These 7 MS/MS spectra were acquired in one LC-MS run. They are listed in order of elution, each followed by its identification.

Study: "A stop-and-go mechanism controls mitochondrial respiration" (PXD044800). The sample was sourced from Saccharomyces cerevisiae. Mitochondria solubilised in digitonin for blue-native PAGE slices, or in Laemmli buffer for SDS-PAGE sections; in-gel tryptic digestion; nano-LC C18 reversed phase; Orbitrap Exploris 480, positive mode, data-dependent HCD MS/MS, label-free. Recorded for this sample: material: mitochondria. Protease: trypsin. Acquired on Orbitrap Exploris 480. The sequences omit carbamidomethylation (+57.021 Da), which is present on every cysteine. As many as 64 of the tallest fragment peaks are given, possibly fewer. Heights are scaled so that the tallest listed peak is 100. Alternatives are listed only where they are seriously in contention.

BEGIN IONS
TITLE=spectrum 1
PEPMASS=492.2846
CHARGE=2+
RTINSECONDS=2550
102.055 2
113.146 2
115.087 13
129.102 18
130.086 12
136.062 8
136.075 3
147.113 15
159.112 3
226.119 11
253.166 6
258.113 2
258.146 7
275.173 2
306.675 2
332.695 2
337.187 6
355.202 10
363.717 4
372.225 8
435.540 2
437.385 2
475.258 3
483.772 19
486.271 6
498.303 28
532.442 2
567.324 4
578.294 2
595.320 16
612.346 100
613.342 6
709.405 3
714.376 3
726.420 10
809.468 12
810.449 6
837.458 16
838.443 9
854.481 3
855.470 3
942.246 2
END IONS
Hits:
* LRLDNPQK: near certain
Annotated peaks:
  129.102 y1-H2O
  130.086 y1-NH3
  147.113 y1
  226.119 PQ internal
  253.166 b2-NH3
  258.146 y2-NH3
  275.173 y2
  306.675 b5^2+
  355.202 b6^2+
  372.225 y3
  483.772 precursor-NH3^2+
  486.271 y4
  498.303 b4
  595.320 b5-NH3
  612.346 b5
  709.405 b6
  714.376 y6
  837.458 b7

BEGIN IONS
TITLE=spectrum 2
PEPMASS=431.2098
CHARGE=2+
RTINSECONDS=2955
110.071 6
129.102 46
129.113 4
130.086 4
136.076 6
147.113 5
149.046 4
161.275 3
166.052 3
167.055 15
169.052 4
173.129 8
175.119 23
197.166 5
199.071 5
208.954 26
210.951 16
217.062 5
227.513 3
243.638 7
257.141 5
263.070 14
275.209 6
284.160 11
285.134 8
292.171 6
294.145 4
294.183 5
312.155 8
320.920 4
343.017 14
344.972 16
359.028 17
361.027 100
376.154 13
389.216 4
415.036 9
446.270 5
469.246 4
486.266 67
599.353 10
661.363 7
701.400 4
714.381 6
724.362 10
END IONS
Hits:
* M[Oxidation]DLPVDR: near certain
Annotated peaks:
  129.113 imm(R)
  175.119 y1
  199.071 b2-CH4SO
  243.638 y4^2+
  263.070 b2
  312.155 b3-CH4SO
  376.154 b3
  389.216 y3
  469.246 y4-NH3
  486.266 y4
  599.353 y5
  714.381 y6

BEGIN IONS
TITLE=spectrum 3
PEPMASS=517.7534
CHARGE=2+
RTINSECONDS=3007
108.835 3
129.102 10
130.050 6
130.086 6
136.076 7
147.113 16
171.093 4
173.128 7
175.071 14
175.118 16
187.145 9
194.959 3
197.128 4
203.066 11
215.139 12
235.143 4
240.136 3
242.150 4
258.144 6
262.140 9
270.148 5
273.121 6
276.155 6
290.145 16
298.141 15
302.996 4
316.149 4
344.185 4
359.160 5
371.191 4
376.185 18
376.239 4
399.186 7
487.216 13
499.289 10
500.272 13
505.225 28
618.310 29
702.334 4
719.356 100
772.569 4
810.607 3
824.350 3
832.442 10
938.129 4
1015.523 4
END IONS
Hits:
* DSITIENDK: near certain
Annotated peaks:
  129.102 y1-H2O
  130.086 y1-NH3
  147.113 y1
  175.071 a2
  187.145 IT-CO internal
  197.128 IT-H2O internal
  203.066 b2
  215.139 IT internal
  262.140 y2
  298.141 b3-H2O
  316.149 b3
  359.160 y3-NH3
  376.185 y3
  399.186 b4-H2O
  487.216 y4-H2O
  505.225 y4
  618.310 y5
  702.334 y6-NH3
  719.356 y6
  832.442 y7

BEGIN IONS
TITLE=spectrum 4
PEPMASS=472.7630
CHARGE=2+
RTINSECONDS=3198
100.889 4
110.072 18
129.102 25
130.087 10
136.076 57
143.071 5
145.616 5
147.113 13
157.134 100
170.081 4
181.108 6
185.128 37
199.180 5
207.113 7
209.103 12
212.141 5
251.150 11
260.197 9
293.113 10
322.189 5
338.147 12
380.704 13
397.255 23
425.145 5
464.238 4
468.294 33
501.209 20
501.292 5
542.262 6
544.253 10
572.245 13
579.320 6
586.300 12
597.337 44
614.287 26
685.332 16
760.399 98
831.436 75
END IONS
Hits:
* LAYEAHLK: near certain
Annotated peaks:
  110.072 imm(H)
  129.102 y1-H2O
  130.087 y1-NH3
  136.076 imm(Y)
  147.113 y1
  157.134 a2
  181.108 AH-CO internal
  185.128 b2
  209.103 AH internal
  251.150 HL internal
  260.197 y2
  293.113 YE internal
  322.189 AHL internal
  338.147 EAH internal
  380.704 y6^2+
  397.255 y3
  468.294 y4
  501.209 YEAH internal
  579.320 y5-H2O
  597.337 y5
  685.332 b6
  760.399 y6
  831.436 y7

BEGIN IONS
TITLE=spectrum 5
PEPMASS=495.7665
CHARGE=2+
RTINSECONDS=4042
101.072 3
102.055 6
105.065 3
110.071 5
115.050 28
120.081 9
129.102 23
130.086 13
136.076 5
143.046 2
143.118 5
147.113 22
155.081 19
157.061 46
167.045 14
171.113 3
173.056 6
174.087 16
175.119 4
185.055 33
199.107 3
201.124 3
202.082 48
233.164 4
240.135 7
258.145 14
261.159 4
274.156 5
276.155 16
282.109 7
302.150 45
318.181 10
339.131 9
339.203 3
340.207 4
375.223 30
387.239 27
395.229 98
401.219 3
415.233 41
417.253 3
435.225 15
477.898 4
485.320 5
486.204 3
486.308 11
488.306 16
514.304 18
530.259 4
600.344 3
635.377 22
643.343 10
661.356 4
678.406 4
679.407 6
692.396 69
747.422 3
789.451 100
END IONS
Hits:
* SNPGFIVEK: near certain
Annotated peaks:
  102.055 imm(E)
  120.081 imm(F)
  129.102 y1-H2O
  130.086 y1-NH3
  147.113 y1
  155.081 PG internal
  174.087 a2
  185.055 b2-NH3
  202.082 b2
  233.164 FI-CO internal
  258.145 y2-H2O
  261.159 FI internal
  276.155 y2
  282.109 b3-NH3
  302.150 PGF internal
  318.181 GFI internal
  339.131 b4-NH3
  375.223 y3
  395.229 y7^2+
  415.233 PGFI internal
  417.253 GFIV internal
  488.306 y4
  514.304 PGFIV internal
  635.377 y5
  643.343 PGFIVE internal
  692.396 y6
  789.451 y7

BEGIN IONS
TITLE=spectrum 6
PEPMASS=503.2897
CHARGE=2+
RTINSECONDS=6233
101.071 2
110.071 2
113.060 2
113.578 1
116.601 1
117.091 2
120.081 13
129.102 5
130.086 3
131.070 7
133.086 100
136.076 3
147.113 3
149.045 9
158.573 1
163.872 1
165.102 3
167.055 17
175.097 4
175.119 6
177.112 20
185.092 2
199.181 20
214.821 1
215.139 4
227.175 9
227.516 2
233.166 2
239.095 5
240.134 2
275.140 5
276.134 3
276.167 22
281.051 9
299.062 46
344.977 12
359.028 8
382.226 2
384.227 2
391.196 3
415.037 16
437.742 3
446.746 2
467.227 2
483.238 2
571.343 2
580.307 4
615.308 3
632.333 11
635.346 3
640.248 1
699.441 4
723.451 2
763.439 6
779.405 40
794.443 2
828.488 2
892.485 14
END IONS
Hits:
* ILFQLDTR: near certain
Annotated peaks:
  101.071 imm(Q)
  120.081 imm(F)
  175.119 y1
  199.181 a2
  227.175 b2
  276.167 y2
  391.196 y3
  437.742 y7-H2O^2+
  446.746 y7^2+
  615.308 y5-NH3
  632.333 y5
  779.405 y6
  892.485 y7

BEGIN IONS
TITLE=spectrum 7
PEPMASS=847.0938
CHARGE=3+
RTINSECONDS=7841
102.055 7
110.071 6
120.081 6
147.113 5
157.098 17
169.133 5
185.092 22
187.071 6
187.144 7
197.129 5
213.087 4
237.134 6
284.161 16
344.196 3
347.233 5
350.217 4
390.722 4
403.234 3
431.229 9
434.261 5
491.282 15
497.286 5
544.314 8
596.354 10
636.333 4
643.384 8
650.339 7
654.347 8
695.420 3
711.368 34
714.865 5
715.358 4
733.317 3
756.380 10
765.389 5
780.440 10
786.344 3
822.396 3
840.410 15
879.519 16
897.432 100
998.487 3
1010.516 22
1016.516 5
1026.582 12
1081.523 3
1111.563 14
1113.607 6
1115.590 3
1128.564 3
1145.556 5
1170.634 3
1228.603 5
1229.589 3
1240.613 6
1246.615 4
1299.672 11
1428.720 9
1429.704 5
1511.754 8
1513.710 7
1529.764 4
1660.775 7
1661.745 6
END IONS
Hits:
* SPVFIVHVFSGEETLGEGYGSSLK: near certain
Annotated peaks:
  102.055 imm(E)
  110.071 imm(H)
  120.081 imm(F)
  147.113 y1
  157.098 a2
  169.133 PV-CO internal
  185.092 b2
  187.071 GE internal
  197.129 PV internal
  237.134 VH internal
  284.161 b3
  344.196 PVF internal
  347.233 y3
  350.217 IVH internal
  390.722 b7^2+
  403.234 a4
  431.229 b4
  434.261 y4
  491.282 y5
  497.286 FIVH internal
  544.314 b5
  636.333 y6-H2O
  643.384 b6
  650.339 b12^2+
  654.347 y6
  711.368 y7
  714.865 b13^2+
  756.380 b14-H2O^2+
  765.389 b14^2+
  780.440 b7
  822.396 y8-H2O
  840.410 y8
  897.432 y9
  998.487 y19^2+
  1010.516 y10
  1026.582 b9
  1111.563 y11
  1113.607 b10
  1128.564 y21^2+
  1170.634 b11
  1240.613 y12
  1299.672 b12
  1428.720 b13
  1511.754 b14-H2O
  1513.710 y15
  1529.764 b14
  1660.775 y16